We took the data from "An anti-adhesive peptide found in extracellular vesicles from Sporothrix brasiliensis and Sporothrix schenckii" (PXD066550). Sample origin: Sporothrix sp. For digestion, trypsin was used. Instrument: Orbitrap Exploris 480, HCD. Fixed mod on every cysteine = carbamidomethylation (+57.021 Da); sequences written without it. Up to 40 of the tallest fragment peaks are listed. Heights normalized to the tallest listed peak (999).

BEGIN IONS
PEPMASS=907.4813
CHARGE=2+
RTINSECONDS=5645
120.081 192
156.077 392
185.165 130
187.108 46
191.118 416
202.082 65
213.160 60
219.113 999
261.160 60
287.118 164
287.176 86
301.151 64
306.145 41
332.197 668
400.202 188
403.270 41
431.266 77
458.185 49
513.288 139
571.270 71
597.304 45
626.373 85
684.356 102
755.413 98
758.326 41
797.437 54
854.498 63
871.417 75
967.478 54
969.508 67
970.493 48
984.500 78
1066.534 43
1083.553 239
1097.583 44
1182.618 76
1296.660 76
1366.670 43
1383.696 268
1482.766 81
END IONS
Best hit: AFLVSNVNDVELLLMH
Confidence: high, 99%
Other contenders: n/a
Modified residues: none | Molecular formula: C82H132N20O24S | Calculated monoisotopic mass: 1812.9444 Da | Mass error: +2.0 ppm | Intensity explained: 85% | Residues whose order the peaks leave open: A1-F2, D9-V10
Peak annotations:
| m/z | ion |
|---|---|
| 156.08 | y1 +H |
| 287.12 | y2 +M |
| 400.20 | y3 +L |
| 513.29 | y4 +L |
| 626.37 | y5 +L |
| 755.41 | y6 +E |
| 969.51 | y8 +DV |
| 1083.55 | y9 +N |
| 1182.62 | y10 +V |
| 1296.66 | y11 +N |
| 1383.70 | y12 +S |
| 1482.77 | y13 +V |
| 219.11 | b2 +AF |
| 332.20 | b3 +L |
| 431.27 | b4 +V |
| 1066.53 | y9-NH3 |
| 1366.67 | y12-NH3 |
| 191.12 | a2 |
| 403.27 | a4 |
| 185.17 | int LV-CO |
| 187.11 | int VS |
| 202.08 | int SN |
| 213.16 | int LV |
| 261.16 | int FL |
| 301.15 | int VSN |
| 120.08 | immonium F |